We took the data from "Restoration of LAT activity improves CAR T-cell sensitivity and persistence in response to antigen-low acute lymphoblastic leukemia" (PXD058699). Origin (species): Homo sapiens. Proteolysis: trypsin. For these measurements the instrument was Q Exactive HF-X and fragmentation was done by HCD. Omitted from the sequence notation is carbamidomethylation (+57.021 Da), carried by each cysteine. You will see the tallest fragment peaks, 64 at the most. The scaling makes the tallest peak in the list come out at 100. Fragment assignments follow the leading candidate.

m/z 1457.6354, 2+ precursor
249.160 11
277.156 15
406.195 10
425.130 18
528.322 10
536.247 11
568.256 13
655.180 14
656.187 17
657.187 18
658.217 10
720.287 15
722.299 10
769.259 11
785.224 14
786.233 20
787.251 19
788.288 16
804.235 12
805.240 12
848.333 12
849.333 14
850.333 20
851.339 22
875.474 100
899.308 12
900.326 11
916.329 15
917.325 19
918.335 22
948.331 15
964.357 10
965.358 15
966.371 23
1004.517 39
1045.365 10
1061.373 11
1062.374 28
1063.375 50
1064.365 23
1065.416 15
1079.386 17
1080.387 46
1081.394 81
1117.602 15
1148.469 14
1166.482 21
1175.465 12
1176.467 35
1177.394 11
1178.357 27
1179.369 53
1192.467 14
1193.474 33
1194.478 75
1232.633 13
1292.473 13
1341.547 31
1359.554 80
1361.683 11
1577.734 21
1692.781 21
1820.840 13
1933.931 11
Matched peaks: 528.322 -> y4, 875.474 -> y7, 1004.517 -> y8, 1117.602 -> y9, 1232.633 -> y10, 1361.683 -> y11, 1577.734 -> y13, 1692.781 -> y14, 1820.840 -> y15, 1933.931 -> y16, 568.256 -> b6-H3PO4
Proposed peptides:
  AGS(+79.97)PLCNSNLQDSEEDIEPSYSLFR(+6.02) (0.80)
  AGSPLCNS(+79.97)NLQDSEEDIEPSYSLFR(+6.02) (0.05)
Protein match: Rho GTPase-activating protein 35 (ARHGAP35, Q9NRY4); Observed mass: 2913.256 Da